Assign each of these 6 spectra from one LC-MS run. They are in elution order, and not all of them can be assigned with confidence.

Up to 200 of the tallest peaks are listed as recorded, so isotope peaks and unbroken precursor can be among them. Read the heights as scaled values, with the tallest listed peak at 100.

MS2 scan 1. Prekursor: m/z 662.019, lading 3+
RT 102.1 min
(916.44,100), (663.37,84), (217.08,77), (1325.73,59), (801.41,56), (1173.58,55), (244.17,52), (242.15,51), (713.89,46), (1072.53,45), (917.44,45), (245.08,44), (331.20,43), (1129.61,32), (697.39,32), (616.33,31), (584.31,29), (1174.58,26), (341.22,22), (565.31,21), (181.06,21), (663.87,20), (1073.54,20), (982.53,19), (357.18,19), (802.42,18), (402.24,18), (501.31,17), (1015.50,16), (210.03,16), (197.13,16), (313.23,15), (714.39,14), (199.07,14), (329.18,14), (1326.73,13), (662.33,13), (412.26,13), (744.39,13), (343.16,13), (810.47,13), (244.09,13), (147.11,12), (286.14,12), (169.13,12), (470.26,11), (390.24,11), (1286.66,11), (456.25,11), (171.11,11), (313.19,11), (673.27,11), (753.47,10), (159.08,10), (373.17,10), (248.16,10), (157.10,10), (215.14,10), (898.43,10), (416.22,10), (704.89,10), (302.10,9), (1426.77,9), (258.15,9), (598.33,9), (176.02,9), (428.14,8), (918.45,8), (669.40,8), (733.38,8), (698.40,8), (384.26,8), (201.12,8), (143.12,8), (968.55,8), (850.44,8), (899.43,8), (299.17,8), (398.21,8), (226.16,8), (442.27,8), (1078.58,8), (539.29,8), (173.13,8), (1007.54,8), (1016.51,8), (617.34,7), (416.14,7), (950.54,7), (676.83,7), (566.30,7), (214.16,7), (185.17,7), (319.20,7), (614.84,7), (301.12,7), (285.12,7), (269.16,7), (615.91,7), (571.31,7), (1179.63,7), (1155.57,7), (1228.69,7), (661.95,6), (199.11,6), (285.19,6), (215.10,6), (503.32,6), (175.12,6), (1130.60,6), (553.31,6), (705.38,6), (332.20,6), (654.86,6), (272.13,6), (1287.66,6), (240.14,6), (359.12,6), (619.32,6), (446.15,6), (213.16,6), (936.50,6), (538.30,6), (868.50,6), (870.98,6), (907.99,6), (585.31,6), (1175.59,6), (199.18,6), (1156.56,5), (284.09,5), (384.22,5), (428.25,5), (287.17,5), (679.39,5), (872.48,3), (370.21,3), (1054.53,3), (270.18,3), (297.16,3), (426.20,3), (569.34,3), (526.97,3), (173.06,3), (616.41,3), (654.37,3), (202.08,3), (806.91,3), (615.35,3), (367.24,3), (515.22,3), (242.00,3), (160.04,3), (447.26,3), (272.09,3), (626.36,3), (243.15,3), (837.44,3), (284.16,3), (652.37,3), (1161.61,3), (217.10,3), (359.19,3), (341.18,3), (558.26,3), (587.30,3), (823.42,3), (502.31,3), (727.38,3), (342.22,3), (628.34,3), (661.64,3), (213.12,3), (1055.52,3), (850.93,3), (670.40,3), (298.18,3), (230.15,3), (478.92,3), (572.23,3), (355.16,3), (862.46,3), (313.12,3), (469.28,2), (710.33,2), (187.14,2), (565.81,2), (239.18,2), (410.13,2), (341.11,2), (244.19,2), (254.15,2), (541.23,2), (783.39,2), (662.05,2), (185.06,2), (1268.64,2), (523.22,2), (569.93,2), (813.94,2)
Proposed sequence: AGIVAGDIITGVDGQDVASPK as its M+1 isotope (high)
Molecular formula: C85H143N23O31
Fragment assignments: [(916.44, "y9"), (801.41, "y8"), (1173.58, "y12"), (244.17, "y2"), (242.15, "b3"), (1072.53, "y11"), (917.44, "y9 M+1"), (331.20, "y3"), (697.39, "b8"), (616.33, "y6"), (584.31, "b7"), (1174.58, "y12 M+1"), (341.22, "b4"), (1073.54, "y11 M+1"), (357.18, "internal AGDI"), (802.42, "y8 M+1"), (402.24, "y4"), (501.31, "y5"), (1015.50, "y10"), (197.13, "internal IT-H2O"), (313.23, "a4"), (412.26, "b5"), (744.39, "y7"), (343.16, "internal QDV"), (810.47, "b9"), (244.09, "internal QD"), (147.11, "y1"), (286.14, "internal GDI"), (1286.66, "y13"), (171.11, "internal GI"), (313.19, "y3-H2O"), (159.08, "internal TG"), (373.17, "internal TGVD"), (157.10, "y3-H2O²⁺"), (215.14, "internal IT"), (898.43, "y9-H2O"), (258.15, "internal TGV"), (598.33, "y6-H2O"), (918.45, "y9 M+2"), (669.40, "a8"), (698.40, "b8 M+1"), (384.26, "a5"), (143.12, "internal GI-CO"), (968.55, "b11"), (899.43, "y9-H2O M+1"), (226.16, "y2-H2O"), (1016.51, "y10 M+1"), (617.34, "y6 M+1"), (416.14, "internal DGQD"), (950.54, "b11-H2O"), (566.30, "b7-H2O"), (214.16, "a3"), (185.17, "internal IV-CO"), (301.12, "internal DGQ"), (1155.57, "y12-H2O"), (215.10, "internal VD"), (332.20, "y3 M+1"), (272.13, "internal GVD"), (1287.66, "y13 M+1"), (240.14, "internal TGV-H2O"), (213.16, "internal IV"), (585.31, "b7 M+1"), (1175.59, "y12 M+2"), (384.22, "y4-H2O"), (1054.53, "y11-H2O"), (270.18, "internal GIV"), (173.06, "internal GD"), (243.15, "b3 M+1"), (587.30, "y12²⁺"), (502.31, "y5 M+1"), (342.22, "b4 M+1"), (670.40, "a8 M+1"), (469.28, "b6"), (187.14, "internal IT-CO")]

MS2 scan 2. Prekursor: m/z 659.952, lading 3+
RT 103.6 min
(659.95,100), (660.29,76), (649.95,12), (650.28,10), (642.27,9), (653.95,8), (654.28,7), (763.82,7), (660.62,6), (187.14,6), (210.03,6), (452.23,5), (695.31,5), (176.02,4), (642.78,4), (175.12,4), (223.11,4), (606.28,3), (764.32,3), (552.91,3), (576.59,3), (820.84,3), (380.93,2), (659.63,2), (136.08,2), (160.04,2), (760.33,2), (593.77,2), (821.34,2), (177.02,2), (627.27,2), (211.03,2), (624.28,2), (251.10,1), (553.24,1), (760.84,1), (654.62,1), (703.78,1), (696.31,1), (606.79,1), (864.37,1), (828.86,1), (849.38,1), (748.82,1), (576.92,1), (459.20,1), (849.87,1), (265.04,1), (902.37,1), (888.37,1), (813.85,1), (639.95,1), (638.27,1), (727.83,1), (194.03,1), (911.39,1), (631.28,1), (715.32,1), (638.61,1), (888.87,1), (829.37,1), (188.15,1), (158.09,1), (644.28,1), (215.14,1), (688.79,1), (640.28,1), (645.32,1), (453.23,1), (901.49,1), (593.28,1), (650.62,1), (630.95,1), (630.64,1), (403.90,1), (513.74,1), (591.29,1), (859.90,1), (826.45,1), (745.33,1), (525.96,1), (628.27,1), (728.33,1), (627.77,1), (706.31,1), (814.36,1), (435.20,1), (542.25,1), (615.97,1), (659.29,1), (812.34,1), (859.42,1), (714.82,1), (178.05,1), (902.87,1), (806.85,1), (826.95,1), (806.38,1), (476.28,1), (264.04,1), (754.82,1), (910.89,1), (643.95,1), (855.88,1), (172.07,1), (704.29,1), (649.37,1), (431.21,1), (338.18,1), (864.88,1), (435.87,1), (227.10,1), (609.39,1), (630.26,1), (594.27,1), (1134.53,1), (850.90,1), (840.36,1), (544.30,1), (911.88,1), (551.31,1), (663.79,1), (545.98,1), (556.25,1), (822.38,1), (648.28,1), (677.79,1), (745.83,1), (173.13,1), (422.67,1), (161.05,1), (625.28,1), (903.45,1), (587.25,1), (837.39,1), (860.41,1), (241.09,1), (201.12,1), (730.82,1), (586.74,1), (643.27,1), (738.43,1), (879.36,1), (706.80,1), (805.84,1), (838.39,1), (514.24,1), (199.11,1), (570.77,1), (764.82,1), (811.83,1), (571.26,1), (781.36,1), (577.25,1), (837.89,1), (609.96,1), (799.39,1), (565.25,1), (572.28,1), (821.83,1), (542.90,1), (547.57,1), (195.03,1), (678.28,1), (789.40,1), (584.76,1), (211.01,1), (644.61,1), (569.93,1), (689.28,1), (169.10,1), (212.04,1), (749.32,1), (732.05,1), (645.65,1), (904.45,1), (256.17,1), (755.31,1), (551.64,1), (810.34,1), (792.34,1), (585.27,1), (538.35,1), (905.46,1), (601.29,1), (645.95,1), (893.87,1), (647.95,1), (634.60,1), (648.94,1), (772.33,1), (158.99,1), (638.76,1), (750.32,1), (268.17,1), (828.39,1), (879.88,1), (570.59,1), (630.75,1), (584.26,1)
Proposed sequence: SYAHLFSPLGGDAGDNYR with a calcium ion in place of two protons (+37.947 Da) (unlocalised) (fairly high)
Fragment assignments: [(659.95, "precursor³⁺"), (660.29, "precursor³⁺ M+1"), (642.27, "b12²⁺"), (653.95, "precursor-H2O³⁺"), (654.28, "precursor-H2O³⁺ M+1"), (763.82, "b15²⁺"), (660.62, "precursor³⁺ M+2"), (452.23, "y3"), (695.31, "y6"), (642.78, "b12²⁺ M+1"), (175.12, "y1"), (223.11, "a2"), (764.32, "b15²⁺ M+1"), (552.91, "y15³⁺"), (576.59, "y16³⁺"), (820.84, "b16²⁺"), (136.08, "imm Y"), (760.33, "y14²⁺"), (821.34, "b16²⁺ M+1"), (624.28, "y5"), (251.10, "b2"), (553.24, "y15³⁺ M+1"), (760.84, "y14²⁺ M+1"), (654.62, "precursor-H2O³⁺ M+2"), (703.78, "y13²⁺"), (696.31, "y6 M+1"), (864.37, "y16²⁺"), (828.86, "y15²⁺"), (576.92, "y16³⁺ M+1"), (459.20, "b4"), (902.37, "b17²⁺"), (829.37, "y15²⁺ M+1"), (158.09, "y1-NH3"), (453.23, "y3 M+1"), (706.31, "b14²⁺"), (435.20, "y3-NH3"), (812.34, "b16-NH3²⁺"), (902.87, "b17²⁺ M+1"), (806.38, "b7"), (754.82, "b15-H2O²⁺"), (855.88, "y16-NH3²⁺"), (704.29, "y13²⁺ M+1"), (431.21, "a4"), (338.18, "y2"), (864.88, "y16²⁺ M+1"), (630.26, "y12²⁺"), (677.79, "b13²⁺"), (625.28, "y5 M+1"), (903.45, "b8"), (586.74, "y11²⁺"), (706.80, "b14²⁺ M+1"), (764.82, "b15²⁺ M+2"), (811.83, "b16-H2O²⁺"), (577.25, "y16³⁺ M+2"), (572.28, "b5"), (678.28, "y6-NH3"), (904.45, "b8 M+1"), (755.31, "b15-H2O²⁺ M+1"), (905.46, "b8 M+2"), (893.87, "b17-NH3²⁺"), (268.17, "internal PLG")]

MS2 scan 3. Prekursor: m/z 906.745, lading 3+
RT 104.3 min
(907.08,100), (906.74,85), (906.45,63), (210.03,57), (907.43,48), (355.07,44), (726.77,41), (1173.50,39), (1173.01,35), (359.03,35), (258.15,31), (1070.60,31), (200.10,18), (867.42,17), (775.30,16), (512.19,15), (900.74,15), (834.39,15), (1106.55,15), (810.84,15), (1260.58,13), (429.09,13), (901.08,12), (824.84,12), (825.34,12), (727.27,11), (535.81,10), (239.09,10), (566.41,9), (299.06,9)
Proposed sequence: AQYTMQFDHYEPVPTAVAQEVQK with a calcium ion in place of two protons (+37.947 Da); the site is not settled (low)
Fragment assignments: [(726.77, "b11²⁺"), (1173.01, "b20²⁺"), (258.15, "y2-NH3"), (1070.60, "y10"), (200.10, "b2"), (775.30, "b12²⁺"), (900.74, "precursor-H2O³⁺"), (901.08, "precursor-H2O³⁺ M+1"), (824.84, "b13²⁺"), (825.34, "b13²⁺ M+1"), (727.27, "b11²⁺ M+1"), (535.81, "y10²⁺")]

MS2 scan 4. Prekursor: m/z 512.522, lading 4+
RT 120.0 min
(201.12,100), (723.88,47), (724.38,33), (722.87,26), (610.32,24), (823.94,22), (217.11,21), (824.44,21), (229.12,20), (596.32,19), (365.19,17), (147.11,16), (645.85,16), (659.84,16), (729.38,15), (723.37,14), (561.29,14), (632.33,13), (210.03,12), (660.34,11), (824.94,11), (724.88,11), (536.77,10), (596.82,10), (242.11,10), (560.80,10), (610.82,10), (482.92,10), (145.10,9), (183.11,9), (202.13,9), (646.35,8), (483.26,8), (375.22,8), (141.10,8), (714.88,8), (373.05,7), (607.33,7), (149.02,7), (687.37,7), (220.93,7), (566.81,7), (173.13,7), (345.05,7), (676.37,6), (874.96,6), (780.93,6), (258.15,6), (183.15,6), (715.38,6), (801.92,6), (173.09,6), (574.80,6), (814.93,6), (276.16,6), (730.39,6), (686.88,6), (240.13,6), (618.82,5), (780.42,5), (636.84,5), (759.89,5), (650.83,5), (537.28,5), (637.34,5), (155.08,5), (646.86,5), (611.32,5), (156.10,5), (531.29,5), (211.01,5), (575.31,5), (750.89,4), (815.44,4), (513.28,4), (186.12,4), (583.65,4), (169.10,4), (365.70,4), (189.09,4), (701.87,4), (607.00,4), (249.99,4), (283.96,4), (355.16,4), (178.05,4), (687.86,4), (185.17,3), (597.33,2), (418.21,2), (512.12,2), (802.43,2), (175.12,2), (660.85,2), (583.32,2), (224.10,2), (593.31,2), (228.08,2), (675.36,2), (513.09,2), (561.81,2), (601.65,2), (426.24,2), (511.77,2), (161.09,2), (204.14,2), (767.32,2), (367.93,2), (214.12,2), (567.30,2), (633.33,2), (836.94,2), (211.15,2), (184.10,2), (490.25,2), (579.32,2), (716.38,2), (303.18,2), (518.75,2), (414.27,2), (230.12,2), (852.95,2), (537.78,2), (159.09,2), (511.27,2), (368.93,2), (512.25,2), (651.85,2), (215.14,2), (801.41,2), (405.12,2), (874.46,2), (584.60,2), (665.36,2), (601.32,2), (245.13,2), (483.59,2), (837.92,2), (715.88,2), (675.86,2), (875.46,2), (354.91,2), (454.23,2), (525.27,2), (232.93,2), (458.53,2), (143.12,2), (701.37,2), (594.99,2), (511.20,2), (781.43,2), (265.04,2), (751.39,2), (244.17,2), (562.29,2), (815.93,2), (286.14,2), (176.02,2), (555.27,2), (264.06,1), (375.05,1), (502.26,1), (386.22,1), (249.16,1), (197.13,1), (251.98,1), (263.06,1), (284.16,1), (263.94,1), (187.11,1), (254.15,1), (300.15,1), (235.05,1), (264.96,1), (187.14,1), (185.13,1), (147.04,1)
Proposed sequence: not identified

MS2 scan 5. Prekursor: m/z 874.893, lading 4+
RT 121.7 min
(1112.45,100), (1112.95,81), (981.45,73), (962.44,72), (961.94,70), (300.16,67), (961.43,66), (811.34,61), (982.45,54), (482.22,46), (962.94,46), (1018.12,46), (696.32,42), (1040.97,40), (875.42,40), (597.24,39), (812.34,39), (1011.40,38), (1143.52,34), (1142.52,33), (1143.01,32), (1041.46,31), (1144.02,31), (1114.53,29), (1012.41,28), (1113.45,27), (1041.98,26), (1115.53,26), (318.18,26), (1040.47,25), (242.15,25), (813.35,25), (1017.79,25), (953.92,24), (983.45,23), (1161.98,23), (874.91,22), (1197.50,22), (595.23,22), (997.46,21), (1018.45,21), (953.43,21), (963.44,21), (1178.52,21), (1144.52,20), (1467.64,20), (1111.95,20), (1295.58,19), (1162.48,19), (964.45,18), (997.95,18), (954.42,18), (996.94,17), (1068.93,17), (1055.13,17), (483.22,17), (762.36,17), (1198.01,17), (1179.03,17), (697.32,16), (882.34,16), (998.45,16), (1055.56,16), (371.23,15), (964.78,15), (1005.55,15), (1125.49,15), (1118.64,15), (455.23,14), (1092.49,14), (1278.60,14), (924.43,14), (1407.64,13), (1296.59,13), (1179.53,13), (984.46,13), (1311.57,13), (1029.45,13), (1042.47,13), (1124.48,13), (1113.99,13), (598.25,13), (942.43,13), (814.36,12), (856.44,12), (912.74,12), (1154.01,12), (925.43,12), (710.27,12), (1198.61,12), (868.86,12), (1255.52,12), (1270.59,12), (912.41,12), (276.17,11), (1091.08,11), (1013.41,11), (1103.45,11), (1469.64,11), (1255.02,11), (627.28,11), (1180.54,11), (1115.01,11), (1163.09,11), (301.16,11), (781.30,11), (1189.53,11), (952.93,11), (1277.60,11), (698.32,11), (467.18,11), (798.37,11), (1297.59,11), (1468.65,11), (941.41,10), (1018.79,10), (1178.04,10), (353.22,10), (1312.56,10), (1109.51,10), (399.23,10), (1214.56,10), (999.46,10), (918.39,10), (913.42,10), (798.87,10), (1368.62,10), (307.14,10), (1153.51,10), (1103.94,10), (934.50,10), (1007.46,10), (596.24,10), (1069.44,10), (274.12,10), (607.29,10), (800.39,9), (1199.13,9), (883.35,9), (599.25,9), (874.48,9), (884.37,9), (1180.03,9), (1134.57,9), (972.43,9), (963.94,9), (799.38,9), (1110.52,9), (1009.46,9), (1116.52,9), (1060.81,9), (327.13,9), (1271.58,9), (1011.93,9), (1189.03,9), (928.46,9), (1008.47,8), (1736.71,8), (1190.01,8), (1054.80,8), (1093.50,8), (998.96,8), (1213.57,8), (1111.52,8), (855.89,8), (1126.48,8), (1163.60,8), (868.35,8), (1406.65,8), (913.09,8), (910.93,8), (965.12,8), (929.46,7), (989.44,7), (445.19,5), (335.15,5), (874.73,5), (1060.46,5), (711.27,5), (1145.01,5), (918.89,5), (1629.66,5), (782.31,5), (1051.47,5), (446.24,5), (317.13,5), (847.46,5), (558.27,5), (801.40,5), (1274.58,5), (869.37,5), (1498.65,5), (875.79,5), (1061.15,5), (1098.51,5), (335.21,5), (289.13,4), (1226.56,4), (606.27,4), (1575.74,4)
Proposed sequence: unknown

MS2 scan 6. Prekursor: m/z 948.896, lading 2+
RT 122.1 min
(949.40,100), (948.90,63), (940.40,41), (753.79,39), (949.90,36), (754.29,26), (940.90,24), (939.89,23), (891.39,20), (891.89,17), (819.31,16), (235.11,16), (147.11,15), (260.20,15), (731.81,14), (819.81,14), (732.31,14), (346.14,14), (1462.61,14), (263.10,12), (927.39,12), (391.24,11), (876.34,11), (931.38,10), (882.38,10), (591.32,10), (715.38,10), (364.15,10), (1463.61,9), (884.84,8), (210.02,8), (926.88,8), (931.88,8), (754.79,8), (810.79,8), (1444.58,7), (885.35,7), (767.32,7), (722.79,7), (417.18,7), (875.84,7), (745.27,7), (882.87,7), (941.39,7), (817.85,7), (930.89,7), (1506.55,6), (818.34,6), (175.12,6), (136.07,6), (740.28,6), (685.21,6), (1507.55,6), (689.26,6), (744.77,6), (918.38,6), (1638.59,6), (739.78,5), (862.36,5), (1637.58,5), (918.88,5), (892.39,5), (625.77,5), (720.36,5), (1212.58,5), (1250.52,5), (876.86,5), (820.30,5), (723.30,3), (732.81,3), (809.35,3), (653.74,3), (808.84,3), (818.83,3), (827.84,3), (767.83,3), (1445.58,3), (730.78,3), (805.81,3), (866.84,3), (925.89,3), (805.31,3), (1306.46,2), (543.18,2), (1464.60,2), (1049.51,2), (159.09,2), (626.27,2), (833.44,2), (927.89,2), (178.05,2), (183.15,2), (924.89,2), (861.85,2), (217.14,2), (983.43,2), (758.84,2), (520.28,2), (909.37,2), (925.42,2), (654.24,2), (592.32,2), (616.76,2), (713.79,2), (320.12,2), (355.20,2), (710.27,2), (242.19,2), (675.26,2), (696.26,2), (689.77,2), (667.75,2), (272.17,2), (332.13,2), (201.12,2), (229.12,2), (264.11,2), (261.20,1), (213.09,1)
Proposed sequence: DFTAPDYSELEAEMLK, carrying a calcium ion in place of two protons (+37.947 Da) at an undetermined site (fairly high)
Fragment assignments: [(949.40, "precursor²⁺ M+1"), (948.90, "precursor²⁺"), (940.40, "precursor-NH3²⁺"), (949.90, "precursor²⁺ M+2"), (940.90, "precursor-NH3²⁺ M+1"), (939.89, "precursor-H2O²⁺"), (891.39, "y15²⁺"), (891.89, "y15²⁺ M+1"), (235.11, "a2"), (147.11, "y1"), (260.20, "y2"), (731.81, "y12²⁺"), (732.31, "y12²⁺ M+1"), (346.14, "b3-H2O"), (1462.61, "y12"), (263.10, "b2"), (391.24, "y3"), (882.38, "y15-H2O²⁺"), (591.32, "y5"), (364.15, "b3"), (1463.61, "y12 M+1"), (1444.58, "y12-H2O"), (767.32, "y13²⁺"), (722.79, "y12-H2O²⁺"), (417.18, "b4-H2O"), (817.85, "y14²⁺"), (1506.55, "b13"), (136.07, "imm Y"), (685.21, "b6"), (1507.55, "b13 M+1"), (1638.59, "b14 M+1"), (1637.58, "b14"), (892.39, "y15²⁺ M+2"), (720.36, "y6"), (1212.58, "y10"), (723.30, "y12-H2O²⁺ M+1"), (732.81, "y12²⁺ M+2"), (809.35, "y14-H2O²⁺ M+1"), (808.84, "y14-H2O²⁺"), (767.83, "y13²⁺ M+1"), (1445.58, "y12-H2O M+1"), (1306.46, "b11"), (1049.51, "y9"), (833.44, "y7"), (520.28, "y4"), (592.32, "y5 M+1"), (242.19, "y2-H2O"), (332.13, "internal AEM"), (264.11, "b2 M+1"), (261.20, "y2 M+1")]

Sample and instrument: Cleavage enzyme: trypsin. Which instrument? Q Exactive.